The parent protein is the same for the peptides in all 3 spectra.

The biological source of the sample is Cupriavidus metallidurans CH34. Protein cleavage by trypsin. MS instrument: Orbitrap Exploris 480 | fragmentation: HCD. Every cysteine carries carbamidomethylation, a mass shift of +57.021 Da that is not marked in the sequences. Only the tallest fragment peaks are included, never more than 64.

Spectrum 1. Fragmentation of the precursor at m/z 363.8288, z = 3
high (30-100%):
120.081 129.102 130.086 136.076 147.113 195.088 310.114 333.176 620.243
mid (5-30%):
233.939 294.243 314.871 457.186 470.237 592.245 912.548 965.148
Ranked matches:
#1 HGDFYHGEK [very high]
Matched peaks:
- F immonium, 120.081
- y1-H2O, 129.102
- y1-NH3, 130.086
- Y immonium, 136.076
- y1, 147.113
- b2, 195.088
- b3, 310.114
- y3, 333.176
- b4, 457.186
- y4, 470.237
- b5, 620.243

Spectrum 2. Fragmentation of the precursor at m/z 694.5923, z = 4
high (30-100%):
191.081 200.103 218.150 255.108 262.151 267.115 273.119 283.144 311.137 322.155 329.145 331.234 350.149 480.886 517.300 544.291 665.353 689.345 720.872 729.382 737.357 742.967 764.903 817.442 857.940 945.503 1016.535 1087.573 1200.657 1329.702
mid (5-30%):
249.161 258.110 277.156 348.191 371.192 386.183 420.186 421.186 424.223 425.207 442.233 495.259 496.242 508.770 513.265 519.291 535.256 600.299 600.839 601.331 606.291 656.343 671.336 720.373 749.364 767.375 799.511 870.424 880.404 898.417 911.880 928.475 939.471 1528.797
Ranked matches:
#1 GSQFYLAMYWAQELAAQKGDADLAK [very high]
Matched peaks:
- AQ internal, 200.103
- y2, 218.150
- YL-CO internal, 249.161
- b3-H2O, 255.108
- QE internal, 258.110
- b3, 273.119
- YL internal, 277.156
- FY-CO internal, 283.144
- FY internal, 311.137
- YW-CO internal, 322.155
- AQE internal, 329.145
- y3, 331.234
- YLA internal, 348.191
- YW internal, 350.149
- QEL internal, 371.192
- WAQ internal, 386.183
- b4, 420.186
- YWA internal, 421.186
- FYL internal, 424.223
- FYLA internal, 495.259
- y10^2, 508.770
- y5, 517.300
- y11^2, 544.291
- y12^2, 600.839
- y13-H2O^2, 656.343
- y13^2, 665.353
- y7-H2O, 671.336
- y7, 689.345
- y14-H2O^2, 720.373
- y14-NH3^2, 720.872
- y14^2, 729.382
- b7-H2O, 749.364
- y15^2, 764.903
- b7, 767.375
- y8, 817.442
- y16^2, 857.940
- b8-H2O, 880.404
- b8, 898.417
- y9-NH3, 928.475
- y17^2, 939.471
- y9, 945.503
- y10, 1016.535
- y11, 1087.573
- y12, 1200.657
- y13, 1329.702
- y15, 1528.797

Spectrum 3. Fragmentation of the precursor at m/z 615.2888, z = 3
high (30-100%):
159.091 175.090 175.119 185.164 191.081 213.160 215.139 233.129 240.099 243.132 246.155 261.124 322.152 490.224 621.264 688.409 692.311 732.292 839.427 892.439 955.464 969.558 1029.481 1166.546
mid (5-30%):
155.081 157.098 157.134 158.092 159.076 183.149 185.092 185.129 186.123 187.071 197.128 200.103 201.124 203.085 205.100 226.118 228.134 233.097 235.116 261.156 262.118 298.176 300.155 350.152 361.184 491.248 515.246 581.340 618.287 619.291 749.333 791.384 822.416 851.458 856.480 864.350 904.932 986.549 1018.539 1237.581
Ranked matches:
#1 KALLDFYEDQMEDAR [very high]
Matched peaks:
- y1-NH3, 158.092
- y1, 175.119
- y2, 246.155
- y3, 361.184
- y4, 490.224
- y5, 621.264
- b6, 688.409
- y6-NH3, 732.292
- b7, 851.458
- y7, 864.350
Probably mixed in: AMYWTMAQQLAHHTVSGCNVR/4 at m/z 616.04, with b2 203.085, y6 692.311, y7 791.384, y9 1029.481, y10 1166.546, y11 1237.581

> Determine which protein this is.
Isocitrate dehydrogenase [NADP] (icdA, Q1LGX5).

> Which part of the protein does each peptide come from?
HGDFYHGEK (180-188), KALLDFYEDQMEDAR (232-246), GSQFYLAMYWAQELAAQKGDADLAK (663-687).

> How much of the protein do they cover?
Sequence coverage is 7% (49 of 747 residues).